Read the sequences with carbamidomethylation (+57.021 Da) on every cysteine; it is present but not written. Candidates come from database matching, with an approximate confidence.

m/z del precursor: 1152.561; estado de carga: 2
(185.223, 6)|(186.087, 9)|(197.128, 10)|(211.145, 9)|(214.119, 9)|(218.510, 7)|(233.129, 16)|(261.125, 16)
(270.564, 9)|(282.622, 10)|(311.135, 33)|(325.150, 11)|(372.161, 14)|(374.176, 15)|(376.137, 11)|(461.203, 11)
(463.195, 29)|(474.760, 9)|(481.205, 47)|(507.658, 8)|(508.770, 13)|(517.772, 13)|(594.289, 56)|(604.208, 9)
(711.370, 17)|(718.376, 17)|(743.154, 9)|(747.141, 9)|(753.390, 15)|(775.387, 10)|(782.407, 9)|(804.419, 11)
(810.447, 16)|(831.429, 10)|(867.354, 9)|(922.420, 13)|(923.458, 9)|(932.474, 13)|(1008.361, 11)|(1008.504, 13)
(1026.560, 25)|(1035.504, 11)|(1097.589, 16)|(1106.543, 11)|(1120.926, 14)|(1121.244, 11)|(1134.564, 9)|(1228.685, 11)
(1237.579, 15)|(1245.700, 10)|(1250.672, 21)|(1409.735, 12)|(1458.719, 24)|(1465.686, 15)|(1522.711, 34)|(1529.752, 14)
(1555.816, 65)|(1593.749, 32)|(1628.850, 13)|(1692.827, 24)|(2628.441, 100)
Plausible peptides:
#1 [Formyl]-QPGSTIVAGDIMAIM[Oxidation]TLDDPSK, tentative
Neutral mass: 2303.107 Da
Fragment matches: 775.387 (y7) | 922.420 (y8) | 1035.504 (y9) | 1106.543 (y10) | 1237.579 (y11) | 1465.686 (y13) | 1522.711 (y14) | 1593.749 (y15) | 1692.827 (y16) | 311.135 (b3) | 711.370 (b7) | 782.407 (b8) | 1529.752 (b15) | 1458.719 (y14-CH4SO) | 481.205 (b5-H2O) | 594.289 (b6-H2O)

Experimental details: Sample origin: Saccharomyces cerevisiae. Peptides were produced with trypsin as the protease. Mass spectrometer used: Orbitrap Fusion Lumos. Processing: isotope clusters collapsed and converted to charge 1; other peaks left as measured.